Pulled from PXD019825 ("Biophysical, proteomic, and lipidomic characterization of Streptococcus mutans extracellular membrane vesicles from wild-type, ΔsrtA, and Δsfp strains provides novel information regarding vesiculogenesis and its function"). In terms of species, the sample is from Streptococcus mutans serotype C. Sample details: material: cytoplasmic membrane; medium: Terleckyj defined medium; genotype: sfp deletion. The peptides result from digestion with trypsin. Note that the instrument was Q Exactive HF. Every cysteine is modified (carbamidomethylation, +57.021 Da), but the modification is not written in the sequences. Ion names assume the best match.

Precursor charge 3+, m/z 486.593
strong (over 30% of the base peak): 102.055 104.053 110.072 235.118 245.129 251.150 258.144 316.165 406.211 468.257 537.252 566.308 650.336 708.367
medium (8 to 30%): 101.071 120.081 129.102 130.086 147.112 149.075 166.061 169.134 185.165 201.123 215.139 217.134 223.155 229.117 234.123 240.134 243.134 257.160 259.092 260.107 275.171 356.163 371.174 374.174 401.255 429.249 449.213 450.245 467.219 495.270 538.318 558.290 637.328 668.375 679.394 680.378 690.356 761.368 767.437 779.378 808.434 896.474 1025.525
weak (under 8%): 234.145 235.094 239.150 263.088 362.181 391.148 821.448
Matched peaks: y1 (147.112); y2 (275.171); y3 (406.211); y4 (537.252); y5 (650.336); y6 (779.378); b2 (251.150); b4 (495.270); b5 (566.308); b6 (679.394); b7 (808.434); y1-18 (129.102); y1-17 (130.086); y2-18 (257.160); y2-17 (258.144); y6-18 (761.368); a2 (223.155); IE-28 internal (215.139); PF-28 internal (217.134); MM-28 internal (235.094); HP internal (235.118); IE internal (243.134); PF internal (245.129); MQ internal (260.107); MM internal (263.088); PFA internal (316.165); ELM-18 internal (356.163); ELM internal (374.174); MMQ internal (391.148); PFAI internal (429.249); PFAIE internal (558.290); Imm-Q (101.071); Imm-E (102.055); Imm-M (104.053); Imm-H (110.072); Imm-F (120.081)
Putative peptide: IHPFAIELMMQK [confident]
PTMs: none
Cleavages seen: 9 of 11
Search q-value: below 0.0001
Source protein: Competence protein ComE (IGS65_009210, A0AAX1K251)
Protein's organism: Streptococcus mutans
Order not fixed by the main ion series: I1-H2, P3-F4
Looks chimeric with: HLESLGAIVEEVSLPHSK (4+), giving y2 (234.145); y4 (468.257); b6 (637.328); y6 (668.375); b7 (708.367); y7 (767.437); b8 (821.448); y9 (1025.525)